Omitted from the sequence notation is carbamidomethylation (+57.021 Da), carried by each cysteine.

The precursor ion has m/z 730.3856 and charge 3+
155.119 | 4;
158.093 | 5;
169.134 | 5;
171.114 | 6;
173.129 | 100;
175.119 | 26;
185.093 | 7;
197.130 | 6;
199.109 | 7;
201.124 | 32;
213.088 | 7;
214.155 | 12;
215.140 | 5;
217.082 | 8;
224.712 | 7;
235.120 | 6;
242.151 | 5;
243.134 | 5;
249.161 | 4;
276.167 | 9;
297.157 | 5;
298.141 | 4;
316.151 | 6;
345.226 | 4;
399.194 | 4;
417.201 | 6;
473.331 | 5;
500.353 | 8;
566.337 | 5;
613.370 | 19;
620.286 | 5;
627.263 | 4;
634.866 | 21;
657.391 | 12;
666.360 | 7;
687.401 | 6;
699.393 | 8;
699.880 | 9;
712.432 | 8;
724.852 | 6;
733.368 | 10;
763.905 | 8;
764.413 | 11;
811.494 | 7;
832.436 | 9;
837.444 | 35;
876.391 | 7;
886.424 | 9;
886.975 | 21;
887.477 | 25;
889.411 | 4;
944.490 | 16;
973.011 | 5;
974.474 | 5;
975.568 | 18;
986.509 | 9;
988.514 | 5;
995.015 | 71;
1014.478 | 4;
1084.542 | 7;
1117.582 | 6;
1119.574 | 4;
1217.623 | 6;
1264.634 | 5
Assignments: y1 +R = 175.119, y6 = 666.360, y9 +PVL = 975.568, y10(2+) +R = 566.337, y11(2+) +H = 634.866, y12(2+) +E = 699.393, y13(2+) +E = 763.905, y14(2+) +F = 837.444, y15(2+) +V = 886.975, y16(2+) +D = 944.490, y17(2+) +T = 995.015, b2 +TV = 201.124, b4 +TD = 417.201, y1-NH3 = 158.093, y17-NH3(2+) = 986.509, b15-H2O(2+) = 832.436, a2 = 173.129, PV-CO internal = 169.134, VA internal = 171.114, PV internal = 197.130, LT internal = 215.140, TD internal = 217.082, VTD-H2O internal = 298.141, VTD internal = 316.151, y13(2+)+i = 764.413, y15(2+)+i = 887.477
Proposed sequence: TVTDVFEEHRPVLTGVAYR
Estimated confidence: 99%
Modified residues: none
Cleavages seen: 11 of 18
Source protein: RNA polymerase sigma-70 factor (OGH68_04890, A0ABY6I1N3)
Protein positions: 5-23
Cleavage: one end was not made by the enzyme
Residues the ladder does not order: T1-V2, P11-L13, T14-Y18

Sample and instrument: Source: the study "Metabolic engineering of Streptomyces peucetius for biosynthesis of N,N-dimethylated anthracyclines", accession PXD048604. Source organism: Streptomyces peucetius subsp. caesius. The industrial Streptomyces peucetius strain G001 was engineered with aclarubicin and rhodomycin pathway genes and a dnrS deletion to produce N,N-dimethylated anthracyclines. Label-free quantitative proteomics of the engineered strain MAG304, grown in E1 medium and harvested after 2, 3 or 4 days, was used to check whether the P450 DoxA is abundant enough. Digestion was done with trypsin. Data were collected with HCD fragmentation on Q Exactive HF.